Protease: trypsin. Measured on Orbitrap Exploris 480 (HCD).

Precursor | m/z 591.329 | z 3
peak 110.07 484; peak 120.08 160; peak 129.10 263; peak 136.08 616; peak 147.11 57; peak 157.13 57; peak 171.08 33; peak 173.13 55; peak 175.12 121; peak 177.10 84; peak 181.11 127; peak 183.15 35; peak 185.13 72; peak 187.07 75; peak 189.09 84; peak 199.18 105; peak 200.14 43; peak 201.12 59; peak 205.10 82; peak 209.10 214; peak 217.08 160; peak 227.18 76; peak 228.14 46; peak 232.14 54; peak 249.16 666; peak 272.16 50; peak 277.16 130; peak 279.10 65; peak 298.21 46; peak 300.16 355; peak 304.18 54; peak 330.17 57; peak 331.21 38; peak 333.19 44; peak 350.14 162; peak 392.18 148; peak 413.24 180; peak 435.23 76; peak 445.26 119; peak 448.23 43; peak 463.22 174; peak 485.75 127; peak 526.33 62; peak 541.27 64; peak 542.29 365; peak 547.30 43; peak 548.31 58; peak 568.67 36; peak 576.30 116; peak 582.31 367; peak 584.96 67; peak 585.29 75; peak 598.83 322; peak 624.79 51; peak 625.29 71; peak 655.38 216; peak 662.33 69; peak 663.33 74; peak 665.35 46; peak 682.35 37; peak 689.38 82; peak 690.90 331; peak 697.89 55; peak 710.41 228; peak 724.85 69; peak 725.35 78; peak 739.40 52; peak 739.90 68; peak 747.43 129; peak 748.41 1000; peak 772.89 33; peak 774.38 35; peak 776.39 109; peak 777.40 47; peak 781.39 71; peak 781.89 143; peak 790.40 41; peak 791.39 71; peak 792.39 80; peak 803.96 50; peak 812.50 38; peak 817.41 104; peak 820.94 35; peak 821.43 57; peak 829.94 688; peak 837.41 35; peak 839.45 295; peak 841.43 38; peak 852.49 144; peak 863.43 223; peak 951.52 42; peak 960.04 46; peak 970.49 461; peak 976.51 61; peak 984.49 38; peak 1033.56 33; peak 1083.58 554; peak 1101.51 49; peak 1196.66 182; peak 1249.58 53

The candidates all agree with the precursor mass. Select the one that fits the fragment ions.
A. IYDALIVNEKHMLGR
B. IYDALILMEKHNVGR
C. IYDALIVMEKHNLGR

Option B, IYDALILMEKHNVGR.

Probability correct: 99%
Assigned peaks: y13²⁺ 748.41; y14²⁺ 829.94; a2 249.16; imm. Y 136.08; y9 1083.58; imm. H 110.07; y8 970.49; y5 582.31; y9²⁺ 542.29; int(DAL) 300.16; y12²⁺ 690.90; y10²⁺ 598.83; y7 839.45; y6 710.41; y11²⁺ 655.38; y10 1196.66; int(DALI) 413.24; b4 463.22; int(YDA) 350.14; b3 392.18; b2 277.16; y8²⁺ 485.75; y1 175.12; y4 445.26; int(LI-CO) 199.18; int(LI) 227.18; a4 435.23; int(DA) 187.07; int(AL) 185.13; y13-NH3²⁺ 739.90; int(YD) 279.10; int(AL-CO) 157.13; y14-H2O²⁺ 13C 821.43; y2 232.14; y13-H2O²⁺ 739.40; int(ALI) 298.21; y3 331.21; y14-H2O²⁺ 820.94